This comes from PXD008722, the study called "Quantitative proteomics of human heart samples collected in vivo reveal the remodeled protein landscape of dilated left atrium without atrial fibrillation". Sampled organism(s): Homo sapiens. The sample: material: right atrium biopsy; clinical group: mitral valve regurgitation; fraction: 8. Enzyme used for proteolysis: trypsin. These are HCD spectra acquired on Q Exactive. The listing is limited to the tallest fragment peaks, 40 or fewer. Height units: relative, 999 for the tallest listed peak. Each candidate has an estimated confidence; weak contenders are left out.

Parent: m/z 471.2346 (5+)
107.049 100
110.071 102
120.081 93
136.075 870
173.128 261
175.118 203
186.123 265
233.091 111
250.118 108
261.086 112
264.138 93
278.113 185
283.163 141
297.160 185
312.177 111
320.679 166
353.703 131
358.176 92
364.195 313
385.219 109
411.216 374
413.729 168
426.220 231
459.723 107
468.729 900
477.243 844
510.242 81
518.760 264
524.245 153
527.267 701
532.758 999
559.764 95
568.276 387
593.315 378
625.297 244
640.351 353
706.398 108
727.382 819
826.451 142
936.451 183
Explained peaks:
mz,ion
175.118,y(1) +R
312.177,y(2) +H
426.220,y(3) +N
527.267,y(4) +T
264.138,y(4)^2
640.351,y(5) +L
320.679,y(5)^2
727.382,y(6) +S
364.195,y(6)^2
826.451,y(7) +V
413.729,y(7)^2
385.219,b(3) +IRD
593.315,b(5) +AH
297.160,b(5)^2
706.398,b(6) +L
353.703,b(6)^2
411.216,b(7)^2 +D
936.451,b(8) +D
468.729,b(8)^2
532.758,b(9)^2 +Q
568.276,b(10)^2 +A
625.297,b(11)^2 +N
510.242,y(4)-17
459.723,b(8)-18^2
524.245,b(9)-17^2
559.764,b(10)-17^2
250.118,internal NY-28
278.113,internal NY
110.071,immonium H
136.075,immonium Y
Sequence: IRDAHLDDQANYNVSLTNHR - high, 99%
PTMs: none; Formula: C98H154N34O34; Calculated monoisotopic mass: 2351.1367 Da; Precursor mass error: -0.0 ppm; Intensity explained: 80%; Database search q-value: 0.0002; Source protein: Titin (TTN, Q8WZ42); Organism: Homo sapiens; Order taken from the database: I1-D3, A4-H5, Y12-N13